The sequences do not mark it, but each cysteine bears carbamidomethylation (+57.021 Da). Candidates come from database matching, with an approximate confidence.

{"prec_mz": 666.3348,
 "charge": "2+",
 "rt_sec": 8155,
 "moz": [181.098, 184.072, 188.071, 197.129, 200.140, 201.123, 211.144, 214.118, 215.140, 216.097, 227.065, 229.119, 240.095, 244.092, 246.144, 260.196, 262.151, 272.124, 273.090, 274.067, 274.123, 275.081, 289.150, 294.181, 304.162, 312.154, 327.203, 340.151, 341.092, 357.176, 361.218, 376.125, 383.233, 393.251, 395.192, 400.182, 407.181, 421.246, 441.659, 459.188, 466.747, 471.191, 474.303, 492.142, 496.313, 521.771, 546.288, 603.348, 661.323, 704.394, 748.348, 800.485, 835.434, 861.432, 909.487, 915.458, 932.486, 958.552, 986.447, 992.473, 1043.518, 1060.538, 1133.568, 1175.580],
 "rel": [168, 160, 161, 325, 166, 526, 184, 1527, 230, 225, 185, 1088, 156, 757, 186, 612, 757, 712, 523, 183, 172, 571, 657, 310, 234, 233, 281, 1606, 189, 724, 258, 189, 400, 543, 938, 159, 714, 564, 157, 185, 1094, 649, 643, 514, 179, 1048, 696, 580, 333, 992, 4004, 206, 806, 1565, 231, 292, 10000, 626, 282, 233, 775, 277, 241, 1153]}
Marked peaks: 932.486 y8, 1175.580 y10, 466.747 y8++, 521.771 y9-H2O++, 704.394 y6, 835.434 y7, 1043.518 y9-NH3, 244.092 int(DQ), 262.151 y2, 272.124 b2, 474.303 y4, 603.348 y5, 915.458 y8-NH3, 1060.538 y9, 361.218 y3, 216.097 int(DQ-CO), 459.188 int(PMTE), 400.182 b3
Assignment: [Carbamyl]-LDQPMTEIVSR
Est. probability: 0.99
Lower-ranked matches: none
Modifications: carbamylation on the N-terminus
Formula: C55H94N16O20S
Monoisotopic mass: 1330.6551 Da
Error: -0.0 ppm
Precursor neutral mass: 1330.655 Da

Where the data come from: Derived from Homo sapiens. For digestion, trypsin was used. The peptide ions were fragmented by HCD.